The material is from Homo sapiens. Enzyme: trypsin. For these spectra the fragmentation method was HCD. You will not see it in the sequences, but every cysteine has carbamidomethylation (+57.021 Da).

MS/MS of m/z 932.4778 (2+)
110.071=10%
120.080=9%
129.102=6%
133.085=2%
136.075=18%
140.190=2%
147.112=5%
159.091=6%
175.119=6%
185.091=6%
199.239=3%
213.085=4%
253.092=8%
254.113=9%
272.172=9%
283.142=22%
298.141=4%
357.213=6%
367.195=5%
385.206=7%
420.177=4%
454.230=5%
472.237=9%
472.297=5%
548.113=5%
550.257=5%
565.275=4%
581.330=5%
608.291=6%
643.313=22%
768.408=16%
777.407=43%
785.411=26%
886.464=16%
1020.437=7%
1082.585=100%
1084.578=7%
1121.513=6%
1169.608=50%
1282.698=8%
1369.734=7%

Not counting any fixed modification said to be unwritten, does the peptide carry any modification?
No, none to report.

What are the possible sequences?
YFPSSLSPVTPSESLPR
Match probability: 99%

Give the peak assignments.
120.080	imm. F
136.075	imm. Y
175.119	y1
185.091	internal PS
272.172	y2
283.142	a2
385.206	internal PSSL
472.237	internal PSSLS
768.408	y15-18(2+)
777.407	y15(2+)
785.411	y7
886.464	y8
1082.585	y10
1169.608	y11
1282.698	y12
1369.734	y13

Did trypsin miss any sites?
Missed cleavages: none.

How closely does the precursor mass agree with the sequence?
Error -0.2 ppm vs. calculated m/z 932.4780.

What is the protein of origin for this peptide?
CXXC-type zinc finger protein 1 (CXXC1, Q9P0U4), residues 218 to 234.